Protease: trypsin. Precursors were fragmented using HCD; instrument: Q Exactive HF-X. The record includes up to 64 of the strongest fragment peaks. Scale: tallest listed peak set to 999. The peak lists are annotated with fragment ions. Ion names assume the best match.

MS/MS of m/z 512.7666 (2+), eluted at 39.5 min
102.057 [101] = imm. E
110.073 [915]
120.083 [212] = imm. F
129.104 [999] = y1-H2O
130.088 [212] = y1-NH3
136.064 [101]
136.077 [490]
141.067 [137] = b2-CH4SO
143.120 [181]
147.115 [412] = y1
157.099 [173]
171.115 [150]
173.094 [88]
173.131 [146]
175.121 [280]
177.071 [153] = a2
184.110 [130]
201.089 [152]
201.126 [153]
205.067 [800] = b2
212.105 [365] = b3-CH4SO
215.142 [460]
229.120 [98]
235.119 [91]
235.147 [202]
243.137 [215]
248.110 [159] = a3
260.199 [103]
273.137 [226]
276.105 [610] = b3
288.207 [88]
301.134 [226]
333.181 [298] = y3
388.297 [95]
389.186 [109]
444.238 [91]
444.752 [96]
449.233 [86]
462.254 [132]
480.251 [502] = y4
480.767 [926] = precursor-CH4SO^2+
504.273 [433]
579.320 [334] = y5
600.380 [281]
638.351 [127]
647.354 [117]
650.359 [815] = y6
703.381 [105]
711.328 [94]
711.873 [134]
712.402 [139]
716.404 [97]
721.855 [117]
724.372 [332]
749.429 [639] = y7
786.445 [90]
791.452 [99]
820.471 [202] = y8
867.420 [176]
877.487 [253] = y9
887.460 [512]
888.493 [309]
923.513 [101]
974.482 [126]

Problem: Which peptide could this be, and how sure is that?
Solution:
- M(+15.99)GAVAVFGEK, confident, 99%